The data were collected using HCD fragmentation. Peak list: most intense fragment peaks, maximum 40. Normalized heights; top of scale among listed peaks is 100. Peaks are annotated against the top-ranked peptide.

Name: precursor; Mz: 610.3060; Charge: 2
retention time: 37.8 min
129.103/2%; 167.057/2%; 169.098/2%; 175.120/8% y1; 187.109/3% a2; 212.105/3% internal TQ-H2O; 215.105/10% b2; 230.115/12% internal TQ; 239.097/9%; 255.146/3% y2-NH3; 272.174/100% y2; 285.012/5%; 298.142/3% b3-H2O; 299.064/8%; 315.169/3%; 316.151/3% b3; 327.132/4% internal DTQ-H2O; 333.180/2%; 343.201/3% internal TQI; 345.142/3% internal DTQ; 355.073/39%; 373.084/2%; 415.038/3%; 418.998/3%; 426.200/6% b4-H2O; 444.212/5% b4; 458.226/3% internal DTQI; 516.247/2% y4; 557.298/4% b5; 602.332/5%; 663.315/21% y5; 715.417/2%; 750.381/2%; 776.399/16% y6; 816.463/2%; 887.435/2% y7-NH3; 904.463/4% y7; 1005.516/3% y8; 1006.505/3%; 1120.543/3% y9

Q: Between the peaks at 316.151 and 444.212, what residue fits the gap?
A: gap=128.061; residue=glutamine (Q); residue mass=128.059

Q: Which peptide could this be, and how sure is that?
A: VDTQIFEDPR - 99%

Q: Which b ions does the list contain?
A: b2, b3, b4 and b5.

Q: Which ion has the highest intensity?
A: Peak m/z 272.174 -> y2: the last 2 residues (PR), charge 1+.